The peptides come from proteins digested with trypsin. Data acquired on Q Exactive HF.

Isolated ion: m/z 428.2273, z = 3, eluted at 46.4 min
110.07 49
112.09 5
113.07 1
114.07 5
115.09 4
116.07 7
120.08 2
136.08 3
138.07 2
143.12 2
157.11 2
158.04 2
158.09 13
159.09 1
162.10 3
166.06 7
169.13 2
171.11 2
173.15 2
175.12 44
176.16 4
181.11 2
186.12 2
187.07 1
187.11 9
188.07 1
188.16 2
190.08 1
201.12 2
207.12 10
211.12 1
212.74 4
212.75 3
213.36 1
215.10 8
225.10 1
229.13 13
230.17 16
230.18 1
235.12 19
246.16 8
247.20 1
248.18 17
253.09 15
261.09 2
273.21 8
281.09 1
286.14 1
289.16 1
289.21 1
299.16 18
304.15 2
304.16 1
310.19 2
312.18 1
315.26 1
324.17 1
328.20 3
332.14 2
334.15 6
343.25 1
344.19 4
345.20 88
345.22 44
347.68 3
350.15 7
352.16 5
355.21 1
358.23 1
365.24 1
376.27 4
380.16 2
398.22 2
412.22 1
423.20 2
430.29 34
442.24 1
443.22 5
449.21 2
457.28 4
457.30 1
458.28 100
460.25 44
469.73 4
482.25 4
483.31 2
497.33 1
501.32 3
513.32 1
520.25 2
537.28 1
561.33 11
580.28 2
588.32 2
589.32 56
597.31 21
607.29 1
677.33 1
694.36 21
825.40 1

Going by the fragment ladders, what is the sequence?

From precursor m/z 428.2273 and charge 3+, the neutral mass comes to 1281.660 Da.

In the y series, reading runs from the C-terminus and begins at water plus a proton (19.018):
y1 175.12: +156.10 = R
y2 246.16: +71.04 = A
y3 345.22: +99.06 = V
y4 460.25: +115.03 = D
y5 597.31: +137.06 = H
y6 694.36: +97.05 = P
y7 825.40: +131.04 = M
What is left from the last y ion to MH+: 457.27 = a gap that may be D + L/I, or E + V, or M + P, or N + N, after taking off the terminal +229.16 (this step gives no order)

b ladder (N-terminus first), start = proton (1.007):
b1 345.20: +344.19 = D with the terminal +229.16
b2 458.28: +113.08 = L/I
b3 589.32: +131.04 = M

The matched sequence, (tmt)-DLMPHDVAR, has a theoretical mass of 1281.670 Da. The steps do not tell L from I, so the letters chosen there are not shown by the ladders.

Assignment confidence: 0.99
Assigned peaks:
- 458.28: b(2)
- 345.20: b(1)
- 589.32: b(3)
- 110.07: imm H
- 175.12: y(1)
- 345.22: y(3)
- 460.25: y(4)
- 430.29: a(2)
- 694.36: y(6)
- 597.31: y(5)
- 235.12: int PH
- 299.16: y(5)(2+)
- 230.17: tag ion
- 253.09: int HD
- 158.09: y(1)-NH3
- 229.13: y(2)-NH3
- 561.33: a(3)
- 207.12: int PH-CO
- 187.11: int DV-CO
- 246.16: y(2)
- 215.10: int DV
- 350.15: int PHD
- 443.22: y(4)-NH3
- 112.09: imm R-NH3
- 352.16: int HDV
- 469.73: b(6)(2+)
- 347.68: y(6)(2+)
- 328.20: y(3)-NH3
- 171.11: int VA
- 423.20: int HDVA
- 157.11: y(1)-H2O
- 449.21: int PHDV
- 520.25: int PHDVA
- 580.28: y(5)-NH3
- 143.12: int VA-CO
- 286.14: int DVA
- 677.33: y(6)-NH3
- 412.22: b(5)(2+)
- 225.10: int HD-CO
- 825.40: y(7)
- 442.24: y(4)-H2O